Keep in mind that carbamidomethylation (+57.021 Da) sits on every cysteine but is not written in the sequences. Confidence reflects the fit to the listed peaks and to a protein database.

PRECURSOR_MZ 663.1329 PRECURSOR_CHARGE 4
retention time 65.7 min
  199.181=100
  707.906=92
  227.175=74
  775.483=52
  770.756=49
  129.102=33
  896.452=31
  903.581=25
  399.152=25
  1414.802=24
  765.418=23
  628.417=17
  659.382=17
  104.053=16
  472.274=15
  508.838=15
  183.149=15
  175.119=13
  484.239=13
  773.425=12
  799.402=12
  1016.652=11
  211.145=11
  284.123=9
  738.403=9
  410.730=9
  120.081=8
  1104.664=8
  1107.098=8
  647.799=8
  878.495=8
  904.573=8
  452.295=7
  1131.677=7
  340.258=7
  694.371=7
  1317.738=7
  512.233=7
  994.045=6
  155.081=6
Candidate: IILPPEKELAMPGEDLKFNLILR (0.99)
Molecular formula: C123H205N29O33S
Theoretical neutral mass: 2648.4975 Da
Precursor mass error: +1.9 ppm
Matched intensity: 84%
Observed mass: 2648.502 Da
Ion assignments:
| m/z | ion |
|---|---|
| 199.18 | a2 |
| 707.91 | y12 2+ |
| 227.18 | b2 |
| 775.48 | y6 |
| 770.76 | y20 3+ |
| 903.58 | y7 |
| 399.15 | internal-PGED |
| 1414.80 | y12 |
| 628.42 | y5 |
| 659.38 | y11 2+ |
| 104.05 | M immonium |
| 472.27 | y12 3+ |
| 508.84 | y8 2+ |
| 183.15 | internal-LP-CO |
| 175.12 | y1 |
| 484.24 | internal-PEKE |
| 773.43 | y13 2+ |
| 1016.65 | y8 |
| 211.15 | internal-LP |
| 284.12 | internal-PGE |
| 738.40 | y19 3+ |
| 120.08 | F immonium |
| 1104.66 | b10 |
| 1107.10 | y19 2+ |
| 452.30 | y7 2+ |
| 1131.68 | y9 |
| 340.26 | b3 |
| 694.37 | internal-PPEKEL |
| 1317.74 | y11 |
| 512.23 | internal-PGEDL |
| 994.05 | y17 2+ |
| 155.08 | internal-PG |

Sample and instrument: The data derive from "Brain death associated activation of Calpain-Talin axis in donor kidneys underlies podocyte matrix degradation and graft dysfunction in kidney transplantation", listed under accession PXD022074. In terms of species, the sample is from Homo sapiens. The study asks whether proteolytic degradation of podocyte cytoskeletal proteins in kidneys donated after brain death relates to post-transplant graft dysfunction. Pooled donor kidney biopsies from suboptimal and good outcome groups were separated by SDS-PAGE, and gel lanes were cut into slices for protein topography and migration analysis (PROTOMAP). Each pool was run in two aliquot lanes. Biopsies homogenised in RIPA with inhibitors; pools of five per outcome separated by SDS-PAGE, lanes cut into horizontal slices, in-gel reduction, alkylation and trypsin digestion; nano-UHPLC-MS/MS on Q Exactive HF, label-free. Sample details: run type: fraction series; material: kidney cortex biopsy, pooled; fraction: gel slice 14. The proteins were cleaved with trypsin. Spectrometer: Q Exactive HF.